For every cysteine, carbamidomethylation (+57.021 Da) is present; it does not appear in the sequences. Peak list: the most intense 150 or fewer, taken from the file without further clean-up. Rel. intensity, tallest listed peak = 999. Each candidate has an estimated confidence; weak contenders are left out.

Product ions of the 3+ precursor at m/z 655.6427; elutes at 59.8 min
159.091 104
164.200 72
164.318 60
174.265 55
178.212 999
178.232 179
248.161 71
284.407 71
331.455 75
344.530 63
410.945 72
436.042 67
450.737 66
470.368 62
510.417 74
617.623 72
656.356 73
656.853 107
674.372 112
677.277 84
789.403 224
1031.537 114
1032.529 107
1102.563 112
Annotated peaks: W immonium 159.091; y2 248.161; y6 674.372; b5 677.277; y7 789.403; y8 1031.537; y9 1102.563
Sequence: KCDSWWAK(+114.04)DSPLETK [strong, 85%] / none of these [very weak, 15%]
Modified residues: a diglycine remnant of ubiquitin on K8 | Molecular formula: C86H129N23O28S | Calculated monoisotopic mass: 1963.9098 Da | Intensity explained: 27% | Cleavages seen: 6 of 14 | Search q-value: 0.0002 | Protein match: DNA-dependent protein kinase catalytic subunit (PRKDC, P78527) | Taxon: Homo sapiens | Neutral mass: 1963.906 Da | Stretches of unproven order: K1-W5, S10-E13, T14-K15

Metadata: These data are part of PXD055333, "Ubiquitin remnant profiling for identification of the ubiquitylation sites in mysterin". Taxon: Homo sapiens. Experimental condition: strain: HEK293T; material: cells; genotype: mysterin RZ finger mutant (H4509A) overexpression; extract: K-ε-GG ubiquitin remnant peptide enrichment. Protein digestion was performed with trypsin. Instrument = Orbitrap Fusion Lumos; fragmentation = HCD.